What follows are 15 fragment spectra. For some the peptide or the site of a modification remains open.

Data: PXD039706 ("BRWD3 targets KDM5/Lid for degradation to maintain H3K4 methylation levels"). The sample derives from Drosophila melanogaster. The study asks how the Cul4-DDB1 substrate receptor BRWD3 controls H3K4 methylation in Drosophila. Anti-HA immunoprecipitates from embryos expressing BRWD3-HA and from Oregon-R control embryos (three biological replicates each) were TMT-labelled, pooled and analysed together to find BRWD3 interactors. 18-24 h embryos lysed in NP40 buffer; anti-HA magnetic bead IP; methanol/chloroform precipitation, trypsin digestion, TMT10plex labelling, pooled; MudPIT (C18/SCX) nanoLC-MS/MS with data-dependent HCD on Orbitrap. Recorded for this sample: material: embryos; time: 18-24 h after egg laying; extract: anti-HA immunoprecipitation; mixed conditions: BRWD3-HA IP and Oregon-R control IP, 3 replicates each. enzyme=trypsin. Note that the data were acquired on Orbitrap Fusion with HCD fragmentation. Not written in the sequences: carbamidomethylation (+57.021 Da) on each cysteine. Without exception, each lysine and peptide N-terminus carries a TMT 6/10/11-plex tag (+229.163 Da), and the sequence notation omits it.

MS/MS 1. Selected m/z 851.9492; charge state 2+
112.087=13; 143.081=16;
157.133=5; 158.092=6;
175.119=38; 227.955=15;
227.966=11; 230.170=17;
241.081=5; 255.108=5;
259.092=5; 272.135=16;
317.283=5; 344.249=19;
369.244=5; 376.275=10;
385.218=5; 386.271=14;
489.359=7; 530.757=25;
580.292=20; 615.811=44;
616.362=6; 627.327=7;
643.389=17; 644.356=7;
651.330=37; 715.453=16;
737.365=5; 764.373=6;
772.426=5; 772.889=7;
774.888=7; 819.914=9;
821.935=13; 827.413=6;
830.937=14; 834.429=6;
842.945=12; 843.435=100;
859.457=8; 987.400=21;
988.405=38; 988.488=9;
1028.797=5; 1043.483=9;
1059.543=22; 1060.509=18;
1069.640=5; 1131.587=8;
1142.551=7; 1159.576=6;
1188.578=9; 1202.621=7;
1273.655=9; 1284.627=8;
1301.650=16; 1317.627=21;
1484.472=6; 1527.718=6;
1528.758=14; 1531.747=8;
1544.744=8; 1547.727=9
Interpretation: REEAESEVAALNR
Certainty: secure
Lower-ranked matches: -
Calculated mass: 1701.8849 Da; Backbone bonds with an ion: 10 of 12
Fragment matches: {"112.087": "R-NH3 immonium", "143.081": "internal AA", "158.092": "y1-NH3", "175.119": "y1", "230.170": "whole tag", "241.081": "internal EE-H2O", "259.092": "internal EE", "272.135": "y2-NH3", "385.218": "y3-NH3", "386.271": "b1", "530.757": "b7²⁺", "580.292": "b8²⁺", "615.811": "b9²⁺", "616.362": "a3", "627.327": "b3-NH3", "643.389": "y6", "644.356": "b3", "651.330": "b10²⁺", "772.426": "y7", "827.413": "b5-NH3", "842.945": "p-H2O²⁺", "843.435": "p-NH3²⁺", "859.457": "y8", "1043.483": "b7-NH3", "1059.543": "y10", "1060.509": "b7", "1131.587": "a8", "1142.551": "b8-NH3", "1159.576": "b8", "1188.578": "y11", "1273.655": "a10", "1284.627": "b10-NH3", "1301.650": "b10", "1317.627": "y12"}

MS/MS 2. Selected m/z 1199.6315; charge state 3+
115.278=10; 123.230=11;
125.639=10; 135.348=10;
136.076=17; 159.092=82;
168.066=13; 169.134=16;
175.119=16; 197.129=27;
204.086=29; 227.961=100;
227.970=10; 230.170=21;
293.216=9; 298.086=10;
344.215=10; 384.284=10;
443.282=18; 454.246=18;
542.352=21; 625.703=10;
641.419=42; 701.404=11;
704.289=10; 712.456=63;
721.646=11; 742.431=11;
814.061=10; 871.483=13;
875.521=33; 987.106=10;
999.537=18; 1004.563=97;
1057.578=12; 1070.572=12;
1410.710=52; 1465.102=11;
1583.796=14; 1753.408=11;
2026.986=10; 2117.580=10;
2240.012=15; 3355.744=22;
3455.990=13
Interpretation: NVVVAYEPVWAIGTGQTATPDQAQEVHAFLR
Certainty: probable
Lower-ranked matches: -
Calculated mass: 3595.8626 Da; Backbone bonds with an ion: 14 of 30; Taxon: Drosophila melanogaster
Fragment matches: {"136.076": "Y immonium", "159.092": "W immonium", "169.134": "internal PV-CO", "175.119": "y1", "197.129": "internal PV", "230.170": "whole tag", "344.215": "b1", "443.282": "b2", "454.246": "internal PVWA", "542.352": "b3", "641.419": "b4", "712.456": "b5", "742.431": "y6", "871.483": "y7", "875.521": "b6", "999.537": "y8", "1004.563": "b7", "1070.572": "y9", "1410.710": "y12", "2026.986": "y19"}

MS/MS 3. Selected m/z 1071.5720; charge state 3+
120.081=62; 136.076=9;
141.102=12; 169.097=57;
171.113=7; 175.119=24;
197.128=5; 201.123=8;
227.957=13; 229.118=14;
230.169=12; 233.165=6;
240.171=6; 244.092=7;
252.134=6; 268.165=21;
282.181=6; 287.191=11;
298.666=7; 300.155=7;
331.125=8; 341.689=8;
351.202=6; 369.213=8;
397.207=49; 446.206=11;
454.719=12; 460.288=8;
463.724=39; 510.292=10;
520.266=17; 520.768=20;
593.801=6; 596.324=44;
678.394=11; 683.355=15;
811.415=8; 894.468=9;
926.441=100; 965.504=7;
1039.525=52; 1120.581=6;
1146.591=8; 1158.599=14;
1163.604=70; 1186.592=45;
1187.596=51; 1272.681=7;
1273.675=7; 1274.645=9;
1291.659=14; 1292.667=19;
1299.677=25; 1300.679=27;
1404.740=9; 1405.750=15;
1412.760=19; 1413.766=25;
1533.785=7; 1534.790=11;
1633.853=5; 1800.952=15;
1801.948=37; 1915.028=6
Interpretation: GPPDSQDLFILPAVEIQPTASEAFTAIR
Certainty: secure
Lower-ranked matches: -
Calculated mass: 3211.6968 Da; Backbone bonds with an ion: 18 of 27
Fragment matches: {"120.081": "F immonium", "141.102": "internal PA-CO", "169.097": "internal PA", "171.113": "internal AV", "175.119": "y1", "201.123": "internal DL-CO", "229.118": "internal DL", "230.169": "whole tag", "244.092": "internal QD", "268.165": "internal PAV", "282.181": "internal LPA", "287.191": "b1", "300.155": "internal AVE", "331.125": "internal DSQ", "397.207": "internal PAVE", "460.288": "y4", "510.292": "internal PAVEI", "596.324": "b4", "678.394": "y6", "683.355": "b5", "811.415": "b6", "894.468": "y8", "926.441": "b7", "965.504": "y9", "1039.525": "b8", "1158.599": "a9", "1163.604": "y11", "1186.592": "b9", "1187.596": "b9 iso1", "1274.645": "y12-NH3", "1291.659": "y12", "1292.667": "y12 iso1", "1299.677": "b10", "1300.679": "y24-NH3²⁺", "1404.740": "y13", "1405.750": "y13 iso1", "1412.760": "b11", "1413.766": "b11 iso1", "1533.785": "y14", "1534.790": "y14 iso1", "1800.952": "y17"}

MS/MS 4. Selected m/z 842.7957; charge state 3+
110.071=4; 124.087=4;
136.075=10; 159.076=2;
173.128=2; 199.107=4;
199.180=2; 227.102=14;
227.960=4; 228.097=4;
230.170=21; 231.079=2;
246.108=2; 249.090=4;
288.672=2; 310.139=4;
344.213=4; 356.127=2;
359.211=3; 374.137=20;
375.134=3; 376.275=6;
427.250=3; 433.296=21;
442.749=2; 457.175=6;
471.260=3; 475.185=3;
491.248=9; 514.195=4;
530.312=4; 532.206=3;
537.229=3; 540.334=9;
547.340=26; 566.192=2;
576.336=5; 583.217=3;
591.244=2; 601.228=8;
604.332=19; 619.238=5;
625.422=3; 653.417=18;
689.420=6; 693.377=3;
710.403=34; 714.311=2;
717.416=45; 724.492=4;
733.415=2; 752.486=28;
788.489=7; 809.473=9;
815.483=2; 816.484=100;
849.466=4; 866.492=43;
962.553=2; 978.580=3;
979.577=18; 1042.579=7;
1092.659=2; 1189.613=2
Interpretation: NM[Oxidation]IIVPEM[Oxidation]TGSIIGVYNGK
Certainty: secure
Lower-ranked matches: -
Calculated mass: 2525.3639 Da; Backbone bonds with an ion: 15 of 18; Taxon: Drosophila melanogaster
Fragment matches: {"136.075": "Y immonium", "159.076": "internal TG", "199.107": "internal PE-CO", "227.102": "internal PE", "228.097": "internal TGS-H2O", "230.170": "whole tag", "231.079": "internal M[Oxidation]T-H2O", "246.108": "internal TGS", "249.090": "internal M[Oxidation]T", "344.213": "b1", "356.127": "internal PEM[Oxidation]-H2O", "374.137": "internal PEM[Oxidation]", "376.275": "y1", "427.250": "b2-CH4SO", "433.296": "y2", "475.185": "internal PEM[Oxidation]T", "491.248": "b2", "530.312": "y3-NH3", "532.206": "internal PEM[Oxidation]TG", "540.334": "b3-CH4SO", "547.340": "y3", "576.336": "a3", "604.332": "b3", "619.238": "internal PEM[Oxidation]TGS", "653.417": "b4-CH4SO", "689.420": "a4", "693.377": "y4-NH3", "710.403": "y4", "717.416": "b4", "752.486": "b5-CH4SO", "788.489": "a5", "809.473": "y5", "816.484": "b5", "849.466": "y6-NH3", "866.492": "y6", "962.553": "y7-NH3", "978.580": "b7-CH4SO", "979.577": "y7", "1042.579": "b7", "1092.659": "y8", "1189.613": "b8"}

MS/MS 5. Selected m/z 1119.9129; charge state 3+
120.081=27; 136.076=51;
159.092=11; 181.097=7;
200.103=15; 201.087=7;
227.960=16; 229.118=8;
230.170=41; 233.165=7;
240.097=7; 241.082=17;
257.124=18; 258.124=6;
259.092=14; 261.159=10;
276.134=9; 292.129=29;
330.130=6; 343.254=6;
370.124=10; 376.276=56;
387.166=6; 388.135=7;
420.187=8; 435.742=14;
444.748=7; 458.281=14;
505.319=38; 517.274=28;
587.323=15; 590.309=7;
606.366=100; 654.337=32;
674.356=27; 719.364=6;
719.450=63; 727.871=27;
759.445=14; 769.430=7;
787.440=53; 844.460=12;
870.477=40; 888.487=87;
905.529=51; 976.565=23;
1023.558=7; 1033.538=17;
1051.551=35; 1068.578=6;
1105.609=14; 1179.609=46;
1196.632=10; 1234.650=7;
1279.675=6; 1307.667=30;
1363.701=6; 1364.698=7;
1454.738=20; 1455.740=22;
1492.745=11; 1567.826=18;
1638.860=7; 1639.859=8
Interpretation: LDESLTYQQFLAQVEEEEAWITEK
Certainty: secure
Lower-ranked matches: -
Calculated mass: 3356.7070 Da; Backbone bonds with an ion: 22 of 23; Taxon: Drosophila melanogaster
Fragment matches: {"120.081": "F immonium", "136.076": "Y immonium", "159.092": "W immonium", "200.103": "internal AQ", "201.087": "internal EA", "229.118": "internal VE", "230.170": "whole tag", "233.165": "internal FL-CO", "241.082": "internal EE-H2O", "257.124": "internal QQ", "258.124": "internal AW", "259.092": "internal EE", "261.159": "internal FL", "276.134": "internal QF", "292.129": "internal YQ", "330.130": "internal EEA", "343.254": "b1", "370.124": "internal EEE-H2O", "376.276": "y1", "387.166": "internal EAW", "388.135": "internal EEE", "420.187": "internal YQQ", "458.281": "b2", "505.319": "y2", "517.274": "internal QQFL", "587.323": "b3", "606.366": "y3", "674.356": "b4", "719.450": "y4", "759.445": "a5", "769.430": "b5-H2O", "787.440": "b5", "870.477": "b6-H2O", "888.487": "b6", "905.529": "y5", "976.565": "y6", "1023.558": "a7", "1033.538": "b7-H2O", "1051.551": "b7", "1105.609": "y7", "1179.609": "b8", "1234.650": "y8", "1279.675": "a9", "1307.667": "b9", "1363.701": "y9", "1364.698": "y9 iso1", "1454.738": "b10", "1455.740": "b10 iso1", "1492.745": "y10", "1567.826": "b11", "1638.860": "b12", "1639.859": "b12 iso1"}

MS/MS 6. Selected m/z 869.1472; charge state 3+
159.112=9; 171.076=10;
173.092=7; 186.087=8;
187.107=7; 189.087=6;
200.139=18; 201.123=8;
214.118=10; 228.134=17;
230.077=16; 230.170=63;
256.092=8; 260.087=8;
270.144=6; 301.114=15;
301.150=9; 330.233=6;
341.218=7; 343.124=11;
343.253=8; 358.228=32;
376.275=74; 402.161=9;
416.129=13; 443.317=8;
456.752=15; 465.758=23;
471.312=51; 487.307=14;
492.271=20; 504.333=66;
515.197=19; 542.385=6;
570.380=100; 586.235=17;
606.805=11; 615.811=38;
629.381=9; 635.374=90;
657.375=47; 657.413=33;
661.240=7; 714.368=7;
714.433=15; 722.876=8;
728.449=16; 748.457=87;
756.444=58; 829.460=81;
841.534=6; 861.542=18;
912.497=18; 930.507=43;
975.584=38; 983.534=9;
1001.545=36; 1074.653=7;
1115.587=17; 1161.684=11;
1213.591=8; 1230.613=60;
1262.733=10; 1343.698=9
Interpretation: QIVSGDTANDLTSVNILMQK
Certainty: secure
Lower-ranked matches: -
Calculated mass: 2604.4198 Da; Backbone bonds with an ion: 19 of 19
Fragment matches: {"159.112": "internal VS-CO", "171.076": "internal TS-H2O", "173.092": "internal TA", "186.087": "internal AN", "187.107": "internal VS", "189.087": "internal TS", "200.139": "internal NI-CO", "214.118": "internal VN", "228.134": "internal NI", "230.077": "internal ND", "230.170": "whole tag", "260.087": "internal SGD", "301.114": "internal AND", "301.150": "internal SVN", "330.233": "a1", "341.218": "internal NIL", "358.228": "b1", "376.275": "y1", "402.161": "internal DTAN", "443.317": "a2", "471.312": "b2", "487.307": "y2-NH3", "504.333": "y2", "542.385": "a3", "570.380": "b3", "635.374": "y3", "657.413": "b4", "714.433": "b5", "748.457": "y4", "829.460": "b6", "861.542": "y5", "912.497": "b7-H2O", "930.507": "b7", "975.584": "y6", "983.534": "b8-H2O", "1001.545": "b8", "1074.653": "y7", "1115.587": "b9", "1161.684": "y8", "1213.591": "b10-NH3", "1230.613": "b10", "1262.733": "y9", "1343.698": "b11"}

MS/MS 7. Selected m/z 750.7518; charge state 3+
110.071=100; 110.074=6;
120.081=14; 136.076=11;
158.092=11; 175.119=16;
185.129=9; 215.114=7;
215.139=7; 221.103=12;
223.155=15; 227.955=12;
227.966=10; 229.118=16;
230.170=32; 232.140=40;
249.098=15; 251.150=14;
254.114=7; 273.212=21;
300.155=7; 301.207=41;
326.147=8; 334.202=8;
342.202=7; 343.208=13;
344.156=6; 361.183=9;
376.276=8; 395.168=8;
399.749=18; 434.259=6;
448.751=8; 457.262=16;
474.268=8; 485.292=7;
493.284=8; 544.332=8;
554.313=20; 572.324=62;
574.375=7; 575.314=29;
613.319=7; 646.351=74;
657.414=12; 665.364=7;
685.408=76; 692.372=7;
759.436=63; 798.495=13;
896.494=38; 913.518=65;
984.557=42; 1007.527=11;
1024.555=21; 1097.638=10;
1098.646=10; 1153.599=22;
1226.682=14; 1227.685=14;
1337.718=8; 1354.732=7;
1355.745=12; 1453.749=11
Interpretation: APSSLLDALEQHLATLEGR
Certainty: probable
Lower-ranked matches: -
Calculated mass: 2249.2219 Da; Backbone bonds with an ion: 17 of 18
Fragment matches: {"110.071": "H immonium", "158.092": "y1-NH3", "175.119": "y1", "185.129": "internal AL", "215.114": "y2-NH3", "215.139": "internal TL", "223.155": "internal HL-CO", "229.118": "internal LD", "230.170": "whole tag", "232.140": "y2", "251.150": "internal HL", "273.212": "a1", "300.155": "internal LDA", "301.207": "b1", "342.202": "internal LLD", "344.156": "y3-NH3", "361.183": "y3", "395.168": "internal EQH", "448.751": "y8²⁺", "474.268": "y4", "485.292": "b3", "544.332": "a4", "554.313": "b4-H2O", "572.324": "b4", "575.314": "y5", "613.319": "internal PSSLLD", "646.351": "y6", "657.414": "a5", "685.408": "b5", "759.436": "y7", "798.495": "b6", "896.494": "y8", "913.518": "b7", "984.557": "b8", "1007.527": "y9-NH3", "1024.555": "y9", "1097.638": "b9", "1098.646": "b9 iso1", "1153.599": "y10", "1226.682": "b10", "1227.685": "b10 iso1", "1337.718": "y12", "1354.732": "b11"}

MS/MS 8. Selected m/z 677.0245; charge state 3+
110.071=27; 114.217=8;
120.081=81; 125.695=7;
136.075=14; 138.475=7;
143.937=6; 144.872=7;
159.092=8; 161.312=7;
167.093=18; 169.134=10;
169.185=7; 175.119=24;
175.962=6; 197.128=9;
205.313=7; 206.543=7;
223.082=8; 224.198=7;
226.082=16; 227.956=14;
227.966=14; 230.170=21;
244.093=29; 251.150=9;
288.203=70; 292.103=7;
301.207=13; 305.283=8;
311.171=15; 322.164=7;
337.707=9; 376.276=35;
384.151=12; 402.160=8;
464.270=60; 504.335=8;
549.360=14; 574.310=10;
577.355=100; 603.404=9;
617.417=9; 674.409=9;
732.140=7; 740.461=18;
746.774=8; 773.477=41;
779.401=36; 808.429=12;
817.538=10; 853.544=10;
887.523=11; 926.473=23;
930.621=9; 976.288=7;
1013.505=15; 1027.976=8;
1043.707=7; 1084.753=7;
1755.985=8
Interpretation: AYLPVNESFGFTADLR
Certainty: secure
Lower-ranked matches: -
Calculated mass: 2028.0519 Da; Backbone bonds with an ion: 11 of 15; Taxon: Drosophila melanogaster
Fragment matches: {"120.081": "F immonium", "136.075": "Y immonium", "169.134": "internal PV-CO", "175.119": "y1", "197.128": "internal PV", "226.082": "internal NE-H2O", "230.170": "whole tag", "244.093": "internal NE", "288.203": "y2", "301.207": "b1", "311.171": "internal PVN", "464.270": "b2", "549.360": "a3", "577.355": "b3", "674.409": "b4", "773.477": "b5", "779.401": "y7", "887.523": "b6", "926.473": "y8", "1013.505": "y9"}

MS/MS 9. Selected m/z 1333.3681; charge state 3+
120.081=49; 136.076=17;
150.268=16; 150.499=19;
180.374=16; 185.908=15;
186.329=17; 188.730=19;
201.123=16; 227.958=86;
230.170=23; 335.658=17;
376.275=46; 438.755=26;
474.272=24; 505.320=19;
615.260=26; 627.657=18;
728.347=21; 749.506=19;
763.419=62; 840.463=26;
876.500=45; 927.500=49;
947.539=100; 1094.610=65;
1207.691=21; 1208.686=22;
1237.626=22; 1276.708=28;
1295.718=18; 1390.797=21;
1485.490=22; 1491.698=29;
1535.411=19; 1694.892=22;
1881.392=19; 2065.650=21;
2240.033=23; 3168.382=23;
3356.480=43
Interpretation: LFGSELAFLSLGDNIPSSLDDIINYFSTSFEK
Certainty: probable
Lower-ranked matches: -
Calculated mass: 3997.0654 Da; Backbone bonds with an ion: 10 of 31
Fragment matches: {"120.081": "F immonium", "136.076": "Y immonium", "201.123": "internal LS", "230.170": "whole tag", "376.275": "y1", "505.320": "y2", "615.260": "internal PSSLDD", "763.419": "b5", "840.463": "y5", "876.500": "b6", "927.500": "y6", "947.539": "b7", "1094.610": "b8", "1207.691": "b9", "1208.686": "b9 iso1", "1237.626": "y8", "1276.708": "b10-H2O"}

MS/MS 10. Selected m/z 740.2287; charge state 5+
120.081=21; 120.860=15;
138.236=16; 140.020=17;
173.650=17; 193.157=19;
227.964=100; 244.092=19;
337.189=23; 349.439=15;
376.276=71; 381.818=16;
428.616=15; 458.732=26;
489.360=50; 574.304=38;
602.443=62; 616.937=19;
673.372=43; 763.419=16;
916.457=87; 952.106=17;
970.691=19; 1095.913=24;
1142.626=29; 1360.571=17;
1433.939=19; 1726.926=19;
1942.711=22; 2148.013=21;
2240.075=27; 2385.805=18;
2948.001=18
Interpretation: SQEVQDLLLLDVTPLSLGIETAGGVMSVLIK
Certainty: uncertain
Lower-ranked matches: -
Fragment matches: {"376.276": "y1", "489.360": "y2", "574.304": "b3", "602.443": "y3", "673.372": "b4", "916.457": "b6", "1142.626": "b8"}

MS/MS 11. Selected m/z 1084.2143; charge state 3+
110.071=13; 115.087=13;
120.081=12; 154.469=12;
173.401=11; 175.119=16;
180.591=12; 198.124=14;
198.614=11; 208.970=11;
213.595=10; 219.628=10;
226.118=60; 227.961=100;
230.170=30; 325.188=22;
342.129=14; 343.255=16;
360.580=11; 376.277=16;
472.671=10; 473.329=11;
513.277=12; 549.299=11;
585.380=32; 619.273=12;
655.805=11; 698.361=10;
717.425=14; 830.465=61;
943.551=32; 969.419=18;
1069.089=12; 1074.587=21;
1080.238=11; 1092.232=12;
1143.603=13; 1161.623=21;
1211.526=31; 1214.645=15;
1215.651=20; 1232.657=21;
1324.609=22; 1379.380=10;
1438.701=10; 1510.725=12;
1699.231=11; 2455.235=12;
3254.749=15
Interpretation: LLEMNLMSAPQVADAILGNAMFTHYDR
Certainty: probable
Lower-ranked matches: -
Calculated mass: 3249.6188 Da; Backbone bonds with an ion: 11 of 26; Taxon: Drosophila melanogaster
Fragment matches: {"110.071": "H immonium", "120.081": "F immonium", "175.119": "y1", "230.170": "whole tag", "325.188": "internal PQV", "343.255": "b1", "585.380": "b3", "830.465": "b5", "943.551": "b6", "969.419": "y7", "1074.587": "b7", "1143.603": "b8-H2O", "1161.623": "b8", "1211.526": "y10", "1214.645": "b9-H2O", "1215.651": "b9-H2O iso1", "1232.657": "b9", "1324.609": "y11"}

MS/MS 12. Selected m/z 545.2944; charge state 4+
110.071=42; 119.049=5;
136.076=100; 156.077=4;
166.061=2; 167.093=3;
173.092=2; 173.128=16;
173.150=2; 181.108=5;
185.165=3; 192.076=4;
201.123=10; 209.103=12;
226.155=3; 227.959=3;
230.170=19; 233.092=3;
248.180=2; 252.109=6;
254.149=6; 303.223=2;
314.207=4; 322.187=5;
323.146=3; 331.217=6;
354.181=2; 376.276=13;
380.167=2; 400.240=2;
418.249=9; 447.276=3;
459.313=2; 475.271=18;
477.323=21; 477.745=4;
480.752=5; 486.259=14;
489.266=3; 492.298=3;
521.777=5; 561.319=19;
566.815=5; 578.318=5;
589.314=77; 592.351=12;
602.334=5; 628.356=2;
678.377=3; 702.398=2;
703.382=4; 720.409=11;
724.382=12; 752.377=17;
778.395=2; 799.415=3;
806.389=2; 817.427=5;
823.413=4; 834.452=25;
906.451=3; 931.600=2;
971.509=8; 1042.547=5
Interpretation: TSGNYATVIAHNQDTK
Certainty: secure
Lower-ranked matches: -
Calculated mass: 2177.1482 Da; Backbone bonds with an ion: 14 of 15
Fragment matches: {"110.071": "H immonium", "136.076": "Y immonium", "173.092": "internal AT", "173.128": "internal TV-CO", "181.108": "internal AH-CO", "201.123": "internal TV", "209.103": "internal AH", "230.170": "whole tag", "252.109": "internal HN", "303.223": "a1", "314.207": "internal TVI", "322.187": "internal IAH", "323.146": "internal AHN", "331.217": "b1", "376.276": "y1", "380.167": "internal HNQ", "400.240": "b2-H2O", "418.249": "b2", "447.276": "a3", "459.313": "y2-H2O", "475.271": "b3", "477.323": "y2", "477.745": "y6-NH3²⁺", "486.259": "y6²⁺", "521.777": "y7²⁺", "561.319": "a4", "578.318": "y8²⁺", "589.314": "b4", "592.351": "y3", "678.377": "y10²⁺", "702.398": "y4-H2O", "703.382": "y4-NH3", "720.409": "y4", "724.382": "a5", "752.377": "b5", "806.389": "b6-NH3", "817.427": "y5-NH3", "823.413": "b6", "834.452": "y5", "906.451": "b7-H2O", "971.509": "y6", "1042.547": "y7"}

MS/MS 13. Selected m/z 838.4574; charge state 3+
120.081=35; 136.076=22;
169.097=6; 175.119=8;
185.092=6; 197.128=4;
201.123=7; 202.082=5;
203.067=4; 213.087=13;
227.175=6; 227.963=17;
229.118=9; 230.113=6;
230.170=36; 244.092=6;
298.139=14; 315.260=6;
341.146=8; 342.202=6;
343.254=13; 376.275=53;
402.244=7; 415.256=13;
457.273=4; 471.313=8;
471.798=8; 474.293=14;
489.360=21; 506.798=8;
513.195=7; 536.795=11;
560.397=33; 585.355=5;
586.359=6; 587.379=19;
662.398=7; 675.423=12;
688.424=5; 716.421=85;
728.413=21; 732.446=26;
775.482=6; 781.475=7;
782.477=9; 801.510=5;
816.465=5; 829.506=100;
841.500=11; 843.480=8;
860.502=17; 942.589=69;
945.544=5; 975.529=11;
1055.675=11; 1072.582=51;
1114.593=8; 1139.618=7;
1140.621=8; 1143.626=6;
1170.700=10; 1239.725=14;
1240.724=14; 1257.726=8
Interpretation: QIQELASDFLSNYIFLAVGR
Certainty: favoured
Lower-ranked matches: IQQELASDFLSNYIFLAVGR - outside chance
Fragment matches under the best match: {"120.081": "F immonium", "136.076": "Y immonium", "175.119": "y1", "230.170": "whole tag", "402.244": "y4", "471.313": "b2", "662.398": "y6", "728.413": "b4", "775.482": "y7", "841.500": "b5", "1114.593": "b8", "1139.618": "y10", "1140.621": "y10 iso1"}

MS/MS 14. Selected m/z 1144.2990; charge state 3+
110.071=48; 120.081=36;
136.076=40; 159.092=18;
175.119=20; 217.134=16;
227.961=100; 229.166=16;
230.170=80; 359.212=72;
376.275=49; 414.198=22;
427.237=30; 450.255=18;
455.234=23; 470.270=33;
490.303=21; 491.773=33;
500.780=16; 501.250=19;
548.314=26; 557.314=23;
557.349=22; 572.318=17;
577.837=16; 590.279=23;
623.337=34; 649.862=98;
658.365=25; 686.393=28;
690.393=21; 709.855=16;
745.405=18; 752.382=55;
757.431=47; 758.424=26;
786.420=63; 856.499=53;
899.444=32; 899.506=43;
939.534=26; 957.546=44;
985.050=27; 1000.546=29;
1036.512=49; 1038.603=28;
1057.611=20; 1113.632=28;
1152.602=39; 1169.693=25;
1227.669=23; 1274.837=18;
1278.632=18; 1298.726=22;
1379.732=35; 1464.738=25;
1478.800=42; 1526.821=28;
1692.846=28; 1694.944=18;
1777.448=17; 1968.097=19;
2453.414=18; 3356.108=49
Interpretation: EVVEAVTVLETPPM[Oxidation]IVVGAVGYIETPFGLR
Certainty: probable
Lower-ranked matches: -
Calculated mass: 3429.8672 Da; Backbone bonds with an ion: 12 of 29
Fragment matches: {"120.081": "F immonium", "136.076": "Y immonium", "175.119": "y1", "230.170": "whole tag", "359.212": "b1", "455.234": "internal PPM[Oxidation]I", "557.349": "b3", "572.318": "y5-NH3", "686.393": "b4", "690.393": "y6", "757.431": "b5", "856.499": "b6", "939.534": "b7-H2O", "957.546": "b7", "1038.603": "b8-H2O", "1152.602": "y10", "1169.693": "b9", "1379.732": "y13", "1478.800": "y14", "1968.097": "y19-CH4SO"}

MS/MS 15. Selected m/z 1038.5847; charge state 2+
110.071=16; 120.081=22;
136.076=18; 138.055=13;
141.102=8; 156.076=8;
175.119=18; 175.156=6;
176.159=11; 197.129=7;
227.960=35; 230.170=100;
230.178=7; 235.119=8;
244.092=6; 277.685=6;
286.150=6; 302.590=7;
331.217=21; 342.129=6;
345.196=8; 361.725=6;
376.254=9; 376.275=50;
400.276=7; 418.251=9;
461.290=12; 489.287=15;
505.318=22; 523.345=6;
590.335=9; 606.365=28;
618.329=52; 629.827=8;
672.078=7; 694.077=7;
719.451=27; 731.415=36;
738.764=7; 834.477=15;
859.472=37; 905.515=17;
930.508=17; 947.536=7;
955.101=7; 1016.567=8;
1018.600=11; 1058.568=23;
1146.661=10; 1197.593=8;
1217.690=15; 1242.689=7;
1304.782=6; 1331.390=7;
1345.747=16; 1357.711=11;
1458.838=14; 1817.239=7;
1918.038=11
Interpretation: TSAELQAQLADLTEK
Certainty: secure
Lower-ranked matches: -
Calculated mass: 2075.1516 Da; Backbone bonds with an ion: 14 of 14; Taxon: Drosophila melanogaster
Fragment matches: {"230.170": "whole tag", "331.217": "b1", "376.275": "y1", "418.251": "b2", "461.290": "a3", "489.287": "b3", "505.318": "y2", "590.335": "a4", "606.365": "y3", "618.329": "b4", "719.451": "y4", "731.415": "b5", "834.477": "y5", "859.472": "b6", "905.515": "y6", "930.508": "b7", "1018.600": "y7", "1058.568": "b8", "1146.661": "y8", "1217.690": "y9", "1242.689": "b10", "1345.747": "y10", "1357.711": "b11", "1458.838": "y11"}